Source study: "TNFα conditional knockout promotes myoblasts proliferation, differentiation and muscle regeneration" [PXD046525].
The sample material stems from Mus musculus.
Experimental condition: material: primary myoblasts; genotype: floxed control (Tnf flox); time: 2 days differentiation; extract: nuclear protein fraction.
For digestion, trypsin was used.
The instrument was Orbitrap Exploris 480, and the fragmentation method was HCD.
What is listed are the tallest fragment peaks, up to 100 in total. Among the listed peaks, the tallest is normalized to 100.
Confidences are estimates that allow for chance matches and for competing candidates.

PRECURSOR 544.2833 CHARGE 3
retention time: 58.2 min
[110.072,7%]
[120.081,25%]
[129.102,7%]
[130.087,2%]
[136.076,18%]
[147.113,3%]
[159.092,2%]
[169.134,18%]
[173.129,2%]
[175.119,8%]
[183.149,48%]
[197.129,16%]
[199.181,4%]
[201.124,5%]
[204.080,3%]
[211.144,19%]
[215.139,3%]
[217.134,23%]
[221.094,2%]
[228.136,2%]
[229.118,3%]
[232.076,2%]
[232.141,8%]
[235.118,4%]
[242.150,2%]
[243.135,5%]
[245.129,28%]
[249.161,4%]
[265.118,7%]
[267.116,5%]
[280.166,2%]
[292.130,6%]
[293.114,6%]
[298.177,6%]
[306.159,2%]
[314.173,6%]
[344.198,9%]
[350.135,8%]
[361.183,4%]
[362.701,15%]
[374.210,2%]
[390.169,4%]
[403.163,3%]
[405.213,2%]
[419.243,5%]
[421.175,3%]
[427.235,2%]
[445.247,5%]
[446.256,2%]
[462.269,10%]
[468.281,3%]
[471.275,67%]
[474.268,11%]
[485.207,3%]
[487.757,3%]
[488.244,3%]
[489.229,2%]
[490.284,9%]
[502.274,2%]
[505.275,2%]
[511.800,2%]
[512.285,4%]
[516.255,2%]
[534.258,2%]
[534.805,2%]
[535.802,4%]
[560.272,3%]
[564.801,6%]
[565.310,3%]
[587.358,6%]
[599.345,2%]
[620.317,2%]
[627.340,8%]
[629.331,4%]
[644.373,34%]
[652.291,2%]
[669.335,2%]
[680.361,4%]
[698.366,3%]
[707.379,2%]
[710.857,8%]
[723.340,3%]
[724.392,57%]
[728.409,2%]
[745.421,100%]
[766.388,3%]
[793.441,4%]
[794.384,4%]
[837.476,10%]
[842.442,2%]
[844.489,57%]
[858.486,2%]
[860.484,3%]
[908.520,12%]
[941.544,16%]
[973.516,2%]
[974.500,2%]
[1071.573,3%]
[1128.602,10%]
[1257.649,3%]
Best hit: PIYEGYALPHAIMR
Assignment confidence: very strong, 99%
Calculated monoisotopic mass: 1629.8337 Da
Bonds covered: 12 of 13
Observed mass: 1629.828 Da
Cleavage: one end was not made by the enzyme
Residues whose order the peaks leave open: P1-I2
Identified fragments: 175.119: y_1+ | 306.159: y_2+ | 419.243: y_3+ | 490.284: y_4+ | 627.340: y_5+ | 314.173: y_5++ | 724.392: y_6+ | 362.701: y_6++ | 837.476: y_7+ | 908.520: y_8+ | 1071.573: y_9+ | 1128.602: y_10+ | 564.801: y_10++ | 1257.649: y_11+ | 629.331: y_11++ | 710.857: y_12++ | 211.144: b_2+ | 374.210: b_3+ | 560.272: b_5+ | 723.340: b_6+ | 794.384: b_7+ | 707.379: y_6-NH3+ | 446.256: y_8-NH3++ | 620.317: y_11-H2O++ | 183.149: a_2+ | 292.130: GYA internal | 350.135: YEG internal | 405.213: GYAL internal | 421.175: EGYA internal | 445.247: YALP internal | 110.072: imm H | 136.076: imm Y